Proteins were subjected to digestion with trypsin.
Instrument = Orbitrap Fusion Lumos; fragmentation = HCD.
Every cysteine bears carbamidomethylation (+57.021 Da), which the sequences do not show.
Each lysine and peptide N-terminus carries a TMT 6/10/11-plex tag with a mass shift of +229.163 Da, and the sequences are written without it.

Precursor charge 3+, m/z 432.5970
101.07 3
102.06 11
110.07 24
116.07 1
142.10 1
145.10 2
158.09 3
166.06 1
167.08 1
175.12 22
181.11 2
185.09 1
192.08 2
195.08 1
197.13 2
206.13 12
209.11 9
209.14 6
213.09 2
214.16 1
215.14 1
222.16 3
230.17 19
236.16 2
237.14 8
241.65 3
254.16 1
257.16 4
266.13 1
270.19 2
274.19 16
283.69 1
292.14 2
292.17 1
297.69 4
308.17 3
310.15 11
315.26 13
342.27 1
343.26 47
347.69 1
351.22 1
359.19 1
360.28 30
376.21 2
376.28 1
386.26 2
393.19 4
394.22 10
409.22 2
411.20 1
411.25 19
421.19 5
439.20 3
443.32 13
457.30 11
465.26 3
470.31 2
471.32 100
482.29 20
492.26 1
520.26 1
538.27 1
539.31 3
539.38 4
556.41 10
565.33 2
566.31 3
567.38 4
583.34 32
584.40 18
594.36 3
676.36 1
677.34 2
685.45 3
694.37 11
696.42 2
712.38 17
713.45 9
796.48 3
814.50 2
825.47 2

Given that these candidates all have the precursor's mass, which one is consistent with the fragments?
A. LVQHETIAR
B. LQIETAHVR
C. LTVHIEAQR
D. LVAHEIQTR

Best fit: B
b and y ions matched in the spectrum: 2 for A, 15 for B, 2 for C and 2 for D.

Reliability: 99%
Peaks accounted for:
471.32,b2
343.26,b1
583.34,y5
110.07,imm H
175.12,y1
482.29,y4
411.25,y3
230.17,whole tag
584.40,b3
712.38,y6
274.19,y2
315.26,a1
443.32,a2
206.13,y3++
694.37,y6-H2O
102.06,imm E
310.15,int. TAH
556.41,a3
394.22,y3-NH3
209.11,int. AH
713.45,b4
237.14,int. HV
209.14,int. HV-CO
567.38,b3-NH3
257.16,y2-NH3
566.31,y5-NH3
308.17,int. AHV
158.09,y1-NH3
241.65,y4++
439.20,int. ETAH
465.26,y4-NH3
685.45,a4
796.48,b5-H2O
101.07,imm Q
181.11,int. AH-CO
814.50,b5
292.14,int. TAH-H2O
825.47,y7
409.22,int. TAHV
565.33,y5-H2O
696.42,b4-NH3
347.69,y6-H2O++
292.17,y5++